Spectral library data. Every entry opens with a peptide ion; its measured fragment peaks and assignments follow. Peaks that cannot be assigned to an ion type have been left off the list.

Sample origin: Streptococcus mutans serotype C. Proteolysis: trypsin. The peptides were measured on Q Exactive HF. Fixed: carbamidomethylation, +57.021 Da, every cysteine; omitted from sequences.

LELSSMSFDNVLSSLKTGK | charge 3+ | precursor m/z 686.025
BEGIN PEAKS
(147.112; 137) "y1"
(173.129; 98) "internal LS-CO"
(201.123; 137) "internal LS"
(215.139; 999) "a2"
(243.134; 962) "b2"
(305.181; 154) "y3"
(433.276; 144) "y4"
(633.393; 134) "y6"
(720.427; 553) "y7"
(763.902; 117) "y14(2+)"
(833.508; 692) "y8"
(1046.626; 124) "y10"
(1161.635; 173) "y11"
(1308.699; 120) "y12"
END PEAKS
Chance of being right: 0.99

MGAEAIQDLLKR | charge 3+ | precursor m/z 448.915
BEGIN PEAKS
(101.071; 344) "immonium Q"
(102.055; 178) "immonium E"
(104.053; 989) "immonium M"
(129.066; 367) "internal GA"
(158.093; 50) "y1-NH3"
(161.074; 102) "a2"
(173.092; 144) "internal AE-CO"
(175.119; 502) "y1"
(189.069; 348) "b2"
(201.087; 332) "internal AE"
(242.149; 47) "internal IQ"
(244.091; 47) "internal QD"
(258.108; 346) "internal GAE"
(260.107; 108) "b3"
(265.195; 46) "y4(2+)"
(272.123; 137) "internal AEA"
(303.214; 175) "y2"
(329.145; 354) "internal GAEA"
(357.176; 67) "internal IQD"
(377.731; 74) "y6-H2O(2+)"
(378.224; 148) "y6-NH3(2+)"
(386.740; 99) "y6(2+)"
(416.298; 191) "y3"
(442.226; 53) "internal EAIQ"
(443.280; 128) "y7(2+)"
(478.796; 140) "y8(2+)"
(529.382; 372) "y4"
(534.313; 60) "y9-H2O(2+)"
(543.318; 80) "y9(2+)"
(607.347; 128) "y11(2+)"
(644.408; 588) "y5"
(754.457; 59) "y6-H2O"
(755.439; 243) "y6-NH3"
(772.467; 999) "y6"
(885.551; 458) "y7"
(956.586; 297) "y8"
(1085.624; 74) "y9"
END PEAKS
Chance of being right: 0.99

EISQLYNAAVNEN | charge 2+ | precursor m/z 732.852
BEGIN PEAKS
(101.071; 134) "immonium Q"
(102.055; 123) "a1"
(133.061; 427) "y1"
(136.075; 896) "immonium Y"
(215.139; 340) "a2"
(225.124; 107) "b2-H2O"
(243.134; 141) "b2"
(244.092; 999) "y2-H2O"
(257.125; 90) "internal NAA"
(262.104; 113) "y2"
(329.180; 142) "internal ISQ"
(349.150; 88) "internal YNA"
(376.147; 121) "y3"
(440.216; 113) "b4-H2O"
(553.298; 140) "b5-H2O"
(990.492; 115) "b9"
END PEAKS
Chance of being right: 0.99